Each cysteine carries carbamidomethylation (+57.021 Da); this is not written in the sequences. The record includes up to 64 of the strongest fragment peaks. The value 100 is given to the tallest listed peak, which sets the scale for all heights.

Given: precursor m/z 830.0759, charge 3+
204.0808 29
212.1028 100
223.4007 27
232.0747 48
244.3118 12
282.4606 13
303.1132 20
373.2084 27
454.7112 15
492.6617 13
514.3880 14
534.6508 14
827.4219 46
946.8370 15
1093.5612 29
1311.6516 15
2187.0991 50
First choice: ACAPSGASVGKLEAQSFPDNKPEK - possible, 60% or something unlisted - possible, 40%
Labelled peaks: 204.0808 [a2], 232.0747 [b2], 303.1132 [b3], 373.2084 [y3], 827.4219 [y7], 1093.5612 [y21^2]

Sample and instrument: The origin of the sample is Nitrososphaera viennensis EN76. Recorded for this sample: strain: EN76; material: cells; treatment: copper limitation (TETA chelator); time: 13 days; extract: TRIzol protein extract. The proteins had been digested by trypsin. Note that the instrument was Q Exactive Plus. These are deconvoluted peaks, so an ion of higher charge, the precursor included, can appear at its 1+ m/z.